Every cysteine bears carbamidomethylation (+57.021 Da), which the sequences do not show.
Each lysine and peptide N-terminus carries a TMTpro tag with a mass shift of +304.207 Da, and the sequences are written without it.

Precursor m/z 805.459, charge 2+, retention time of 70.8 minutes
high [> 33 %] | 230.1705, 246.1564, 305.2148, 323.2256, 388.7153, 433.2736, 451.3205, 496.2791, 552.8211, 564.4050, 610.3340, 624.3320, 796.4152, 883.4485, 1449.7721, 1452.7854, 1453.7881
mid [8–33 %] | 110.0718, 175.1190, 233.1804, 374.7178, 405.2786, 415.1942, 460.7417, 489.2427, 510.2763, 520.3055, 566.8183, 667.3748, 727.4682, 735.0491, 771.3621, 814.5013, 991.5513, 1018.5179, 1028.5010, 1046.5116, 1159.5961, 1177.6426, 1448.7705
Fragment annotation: y(1) (451.32), y(2) (564.41), y(3) (727.47), y(4) (814.50), y(7) (1177.64), b(1) (433.27), b(2) (520.31), b(3) (667.37), b(4) (796.42), b(5) (883.45), b(6) (1046.51), b(7) (1159.60), b(6)-H2O (1028.50), a(1) (405.28), a(6) (1018.52), whole tag (305.21)
Candidate peptides:
  QSFESYLK (0.99)
Mods: only the fixed ones
Elemental formula: C62[13C]14H118N12[15N]4O21
Calculated mass: 1608.9009 Da
Backbone bonds with an ion: 7 of 7
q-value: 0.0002
From protein: Integrator complex subunit 6 (INTS6, Q9UL03)
Location: 410-417
Organism: Homo sapiens
Neutral mass: 1608.903 Da
Residues whose order the peaks leave open: none

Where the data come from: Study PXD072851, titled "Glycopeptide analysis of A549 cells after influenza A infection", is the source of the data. Conditions of this sample: organism: Homo sapiens; influenza A virus; strain: A549; material: cells; fraction: F13. The digesting enzyme was trypsin. Precursors were fragmented using HCD.